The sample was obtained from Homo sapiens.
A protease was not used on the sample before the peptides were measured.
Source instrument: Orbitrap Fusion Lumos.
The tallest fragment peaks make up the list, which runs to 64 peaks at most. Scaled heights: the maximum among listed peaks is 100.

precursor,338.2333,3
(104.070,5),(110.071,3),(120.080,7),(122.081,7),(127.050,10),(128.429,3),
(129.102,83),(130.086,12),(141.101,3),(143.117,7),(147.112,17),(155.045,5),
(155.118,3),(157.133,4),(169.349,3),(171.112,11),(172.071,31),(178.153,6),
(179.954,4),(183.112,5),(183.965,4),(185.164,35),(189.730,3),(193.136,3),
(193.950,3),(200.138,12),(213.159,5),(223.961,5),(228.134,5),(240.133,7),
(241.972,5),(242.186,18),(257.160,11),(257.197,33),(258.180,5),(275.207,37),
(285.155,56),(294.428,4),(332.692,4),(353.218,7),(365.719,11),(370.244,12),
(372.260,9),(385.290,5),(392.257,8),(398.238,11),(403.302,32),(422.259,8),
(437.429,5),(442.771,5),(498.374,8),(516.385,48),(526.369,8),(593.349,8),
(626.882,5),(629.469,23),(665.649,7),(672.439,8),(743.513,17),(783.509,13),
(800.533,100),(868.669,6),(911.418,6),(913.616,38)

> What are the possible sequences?
VLGNIIKKK
How sure: secure, 99%
Not ruled out: n/a

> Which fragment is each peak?
147.112 -> y1 +K | 275.207 -> y2 +K | 403.302 -> y3 +K | 516.385 -> y4 +I | 629.469 -> y5 +I | 743.513 -> y6 +N | 372.260 -> y6++ | 800.533 -> y7 +G | 913.616 -> y8 +L | 213.159 -> b2 +VL | 129.102 -> y1-H2O | 130.086 -> y1-NH3 | 257.197 -> y2-H2O | 258.180 -> y2-NH3 | 385.290 -> y3-H2O | 498.374 -> y4-H2O | 783.509 -> y7-NH3 | 392.257 -> y7-NH3++ | 185.164 -> a2 | 242.186 -> a3 | 143.117 -> int. LG-CO | 171.112 -> int. LG | 172.071 -> int. GN | 200.138 -> int. NI-CO | 228.134 -> int. NI | 285.155 -> int. LGN | 398.238 -> int. LGNI

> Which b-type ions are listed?
b2.

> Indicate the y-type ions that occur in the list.
y1, y2, y3, y4, y5, y6, y7 and y8.

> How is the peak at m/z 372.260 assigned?
m/z 372.260 = y6++; the last 6 residues (NIIKKK), charge 2+.